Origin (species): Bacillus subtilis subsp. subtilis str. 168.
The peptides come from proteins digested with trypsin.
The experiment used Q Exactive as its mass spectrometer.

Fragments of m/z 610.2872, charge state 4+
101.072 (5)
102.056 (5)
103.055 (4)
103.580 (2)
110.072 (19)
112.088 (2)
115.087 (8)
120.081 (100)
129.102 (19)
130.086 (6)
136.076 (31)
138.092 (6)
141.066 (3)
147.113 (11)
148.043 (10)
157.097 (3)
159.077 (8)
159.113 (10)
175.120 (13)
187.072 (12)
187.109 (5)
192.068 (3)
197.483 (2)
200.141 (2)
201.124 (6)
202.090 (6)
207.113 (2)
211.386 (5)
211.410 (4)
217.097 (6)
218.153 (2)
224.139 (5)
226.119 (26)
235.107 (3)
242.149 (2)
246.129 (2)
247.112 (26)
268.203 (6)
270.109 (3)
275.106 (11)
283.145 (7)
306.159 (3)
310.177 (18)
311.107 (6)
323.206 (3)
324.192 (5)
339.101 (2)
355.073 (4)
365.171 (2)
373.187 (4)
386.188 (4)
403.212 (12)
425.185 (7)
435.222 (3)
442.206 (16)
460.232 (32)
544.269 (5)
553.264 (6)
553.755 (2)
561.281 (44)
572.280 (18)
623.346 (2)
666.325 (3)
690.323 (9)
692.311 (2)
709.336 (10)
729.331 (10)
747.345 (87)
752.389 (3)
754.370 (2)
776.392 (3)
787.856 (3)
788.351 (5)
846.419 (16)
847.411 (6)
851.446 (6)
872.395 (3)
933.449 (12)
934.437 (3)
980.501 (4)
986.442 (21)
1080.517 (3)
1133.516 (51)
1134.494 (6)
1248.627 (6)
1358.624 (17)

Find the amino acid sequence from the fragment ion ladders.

Since the precursor at m/z 610.2872 has charge 4+, its neutral mass is 2437.120 Da.

y series, C-terminal residue first, counted from water plus a proton (19.018):
y1 175.120: +156.102 = R
y2 306.159: +131.039 = M
y3 403.212: +97.053 = P
y4 460.232: +57.020 = G
y5 561.281: +101.049 = T
y6 690.323: +129.042 = E
y7 747.345: +57.022 = G
y8 846.419: +99.074 = V
y9 933.449: +87.030 = S
y10 1080.517: +147.068 = F
What remains between the final y ion and the whole peptide (MH+)? 1357.61 = a gap (residues unknown)

The b ladder begins at 1.007 (a proton) and is read from the N-terminus:
b ion 435.222: +434.215 = a gap (residues unknown)
b ion 572.280: +137.058 = H
b ion 709.336: +137.056 = H
b ion 872.395: +163.059 = Y
b ion 986.442: +114.047 = N
b ion 1133.516: +147.074 = F
b ion 1358.624: +225.108 = a gap consistent with P + Q

So far the sequence reads [434.215 Da]HHYNF[225.108 Da]FSVGETGPMR, with masses in place of the unread parts.

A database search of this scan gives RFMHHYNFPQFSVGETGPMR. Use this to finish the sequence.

- RFM: calculated 434.210, observed 434.215
- PQ: calculated 225.111, observed 225.108
Whole peptide: calculated 2437.121 Da, measured 2437.120.

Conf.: 99%
Ion assignments: 101.072 imm(Q), 102.056 imm(E), 110.072 imm(H), 112.088 imm(R-NH3), 120.081 imm(F), 129.102 int VG-CO, 136.076 imm(Y), 141.066 int TG-H2O, 157.097 int VG, 159.077 int TG, 159.113 int SV-CO, 175.120 y1, 187.072 int GE, 187.109 int SV, 207.113 int FS-CO, 217.097 int FS-H2O, 226.119 int PQ, 235.107 int FS, 306.159 y2, 365.171 y7-H2O++, 373.187 int FPQ, 386.188 y3-NH3, 403.212 y3, 425.185 int YNF, 435.222 b3, 460.232 y4, 561.281 y5, 572.280 b4, 690.323 y6, 692.311 b5-NH3, 709.336 b5, 729.331 y7-H2O, 747.345 y7, 787.856 b12-H2O++, 788.351 b12-NH3++, 846.419 y8, 872.395 b6, 933.449 y9, 986.442 b7, 1080.517 y10, 1133.516 b8, 1358.624 b10